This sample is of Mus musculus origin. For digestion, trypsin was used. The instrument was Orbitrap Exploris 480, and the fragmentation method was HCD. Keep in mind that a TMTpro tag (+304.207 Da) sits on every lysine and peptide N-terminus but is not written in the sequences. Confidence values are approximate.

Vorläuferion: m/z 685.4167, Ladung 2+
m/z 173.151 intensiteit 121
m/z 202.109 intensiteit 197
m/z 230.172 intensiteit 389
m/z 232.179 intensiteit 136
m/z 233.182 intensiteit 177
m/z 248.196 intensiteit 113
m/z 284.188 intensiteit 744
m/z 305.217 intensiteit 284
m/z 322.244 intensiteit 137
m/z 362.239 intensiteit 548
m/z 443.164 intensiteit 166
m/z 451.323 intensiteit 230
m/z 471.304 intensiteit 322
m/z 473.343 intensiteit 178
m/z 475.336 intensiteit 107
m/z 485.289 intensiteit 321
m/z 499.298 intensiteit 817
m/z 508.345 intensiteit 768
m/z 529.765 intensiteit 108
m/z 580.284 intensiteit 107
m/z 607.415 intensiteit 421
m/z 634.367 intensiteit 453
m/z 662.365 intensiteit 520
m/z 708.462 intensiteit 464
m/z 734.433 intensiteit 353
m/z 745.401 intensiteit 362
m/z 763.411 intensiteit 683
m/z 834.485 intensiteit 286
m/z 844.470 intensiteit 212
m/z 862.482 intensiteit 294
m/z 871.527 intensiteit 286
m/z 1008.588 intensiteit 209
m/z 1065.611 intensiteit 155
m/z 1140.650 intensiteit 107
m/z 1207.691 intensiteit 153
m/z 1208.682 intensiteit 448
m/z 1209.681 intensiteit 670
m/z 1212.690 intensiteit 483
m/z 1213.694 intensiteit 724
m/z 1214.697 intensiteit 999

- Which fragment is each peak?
  305.217 cleaved tag, 362.239 b(1), 451.323 y(1), 471.304 a(2), 499.298 b(2), 508.345 y(2), 607.415 y(3), 634.367 a(3), 662.365 b(3), 708.462 y(4), 745.401 b(4)-H2O, 763.411 b(4), 834.485 a(5), 844.470 b(5)-H2O, 862.482 b(5), 871.527 y(5), 1008.588 y(6)

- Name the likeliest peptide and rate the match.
  GHYTVGK
Confidence: high, 90%

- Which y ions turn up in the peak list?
  y1, y2, y3, y4, y5 and y6.